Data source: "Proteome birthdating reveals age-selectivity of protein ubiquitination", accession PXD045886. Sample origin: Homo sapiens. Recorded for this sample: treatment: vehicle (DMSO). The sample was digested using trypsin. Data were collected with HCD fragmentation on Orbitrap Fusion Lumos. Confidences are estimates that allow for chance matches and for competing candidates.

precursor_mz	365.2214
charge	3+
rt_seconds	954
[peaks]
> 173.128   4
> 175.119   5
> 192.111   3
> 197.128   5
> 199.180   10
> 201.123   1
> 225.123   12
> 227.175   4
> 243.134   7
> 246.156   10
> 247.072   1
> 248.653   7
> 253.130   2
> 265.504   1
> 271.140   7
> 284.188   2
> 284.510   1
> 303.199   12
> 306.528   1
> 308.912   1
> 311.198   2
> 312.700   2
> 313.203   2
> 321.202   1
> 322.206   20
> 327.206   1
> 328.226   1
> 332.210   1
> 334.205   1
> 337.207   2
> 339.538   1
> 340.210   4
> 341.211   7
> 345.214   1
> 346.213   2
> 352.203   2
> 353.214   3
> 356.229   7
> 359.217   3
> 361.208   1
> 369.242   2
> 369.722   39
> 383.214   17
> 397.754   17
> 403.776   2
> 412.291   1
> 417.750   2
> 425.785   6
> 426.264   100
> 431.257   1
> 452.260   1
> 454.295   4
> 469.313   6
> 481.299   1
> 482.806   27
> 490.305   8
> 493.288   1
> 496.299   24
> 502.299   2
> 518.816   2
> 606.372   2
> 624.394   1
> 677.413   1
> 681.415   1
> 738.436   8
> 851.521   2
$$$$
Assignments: y1 +R at 175.119; y2 +A at 246.156; y3 +H at 383.214; y3++ at 192.111; y4 +I at 496.299; y4++ at 248.653; y5 +K[GG] at 738.436; y5++ at 369.722; y6 +L at 851.521; y6++ at 426.264; y6+++ at 284.510; y7++ +I at 482.806; y7+++ at 322.206; b2 +[Acetyl]-SI at 243.134; y5-NH3++ at 361.208; y6-NH3++ at 417.750; b2-H2O at 225.123; a3 at 328.226; prec-H2O+++ at 359.217; int(IL-CO) at 199.180; int(IL) at 227.175; int(LK[GG]) at 356.229; int(ILK[GG]) at 469.313; int(K[GG]IH) at 493.288; int(LK[GG]IH) at 606.372
Suggested sequence: [Acetyl]-SILK[GG]IHAR (firm)
Modifications: acetylation on the N-terminus and a diglycine remnant of ubiquitin on K4
Error: +1.8 ppm
Explained intensity: 73%
Measured neutral mass: 1092.642 Da